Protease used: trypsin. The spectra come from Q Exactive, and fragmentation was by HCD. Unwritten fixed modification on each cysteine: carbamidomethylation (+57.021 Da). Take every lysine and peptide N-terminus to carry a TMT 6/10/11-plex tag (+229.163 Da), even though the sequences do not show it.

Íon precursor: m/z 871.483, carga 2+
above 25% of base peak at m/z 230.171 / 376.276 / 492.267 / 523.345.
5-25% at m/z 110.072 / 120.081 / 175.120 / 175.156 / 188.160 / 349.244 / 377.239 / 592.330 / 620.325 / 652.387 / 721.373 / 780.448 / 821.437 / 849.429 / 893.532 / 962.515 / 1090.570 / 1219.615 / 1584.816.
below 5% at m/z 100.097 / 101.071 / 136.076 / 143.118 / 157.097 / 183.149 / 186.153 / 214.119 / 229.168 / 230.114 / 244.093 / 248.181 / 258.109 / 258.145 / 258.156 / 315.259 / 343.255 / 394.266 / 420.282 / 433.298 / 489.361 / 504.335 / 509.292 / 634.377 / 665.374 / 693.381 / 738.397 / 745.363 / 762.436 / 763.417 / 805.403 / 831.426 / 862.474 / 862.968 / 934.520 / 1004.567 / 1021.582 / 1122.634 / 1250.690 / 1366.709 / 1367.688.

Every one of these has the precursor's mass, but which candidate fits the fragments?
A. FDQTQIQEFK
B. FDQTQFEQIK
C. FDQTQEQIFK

The answer is A. Looking at matched b and y ions, we get 16 for A, 12 for B and 13 for C.

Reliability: 99%
Ion assignments: imm(Q) (101.07); imm(F) (120.08); internal QT (230.11); tag ion (230.17); internal DQ (244.09); internal QE (258.11); a1 (349.24); y1 (376.28); b1 (377.24); b2 (492.27); y2 (523.35); a3 (592.33); b3 (620.33); y3-H2O (634.38); y3 (652.39); a4 (693.38); b4 (721.37); y4-H2O (762.44); y4-NH3 (763.42); y4 (780.45); a5 (821.44); b5-H2O (831.43); b5 (849.43); precursor-H2O++ (862.47); precursor-NH3++ (862.97); y5 (893.53); a6 (934.52); b6 (962.52); y6-NH3 (1004.57); y6 (1021.58); b7 (1090.57); y7 (1122.63); b8 (1219.62); y8 (1250.69)